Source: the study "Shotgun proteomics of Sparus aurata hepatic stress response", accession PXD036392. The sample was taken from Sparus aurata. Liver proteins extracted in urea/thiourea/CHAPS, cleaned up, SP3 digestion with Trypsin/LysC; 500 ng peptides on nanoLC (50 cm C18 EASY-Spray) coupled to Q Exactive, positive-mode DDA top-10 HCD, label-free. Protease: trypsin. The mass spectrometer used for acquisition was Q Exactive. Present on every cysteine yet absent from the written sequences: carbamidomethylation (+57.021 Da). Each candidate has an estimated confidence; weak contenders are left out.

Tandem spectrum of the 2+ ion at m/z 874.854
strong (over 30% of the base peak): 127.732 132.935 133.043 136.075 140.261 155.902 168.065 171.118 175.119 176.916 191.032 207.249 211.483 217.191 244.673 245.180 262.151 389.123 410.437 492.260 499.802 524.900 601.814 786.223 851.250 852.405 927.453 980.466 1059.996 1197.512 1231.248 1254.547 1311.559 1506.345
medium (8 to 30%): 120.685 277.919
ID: YGCGGGGCGACTVMVSR
Confidence in the match: 0.99
Other candidates: none
Theoretical neutral mass: 1747.6899 Da | Share of listed intensity explained: 43% | Backbone bonds with an ion: 8 of 16 | Taxon: Sparus aurata
Peak assignments: 262.15 [y2], 980.47 [y9], 852.41 [y7], 133.04 [Imm-C(cam)], 492.26 [y4], 1254.55 [y12], 175.12 [y1], 1197.51 [y11], 136.08 [Imm-Y], 1311.56 [y13]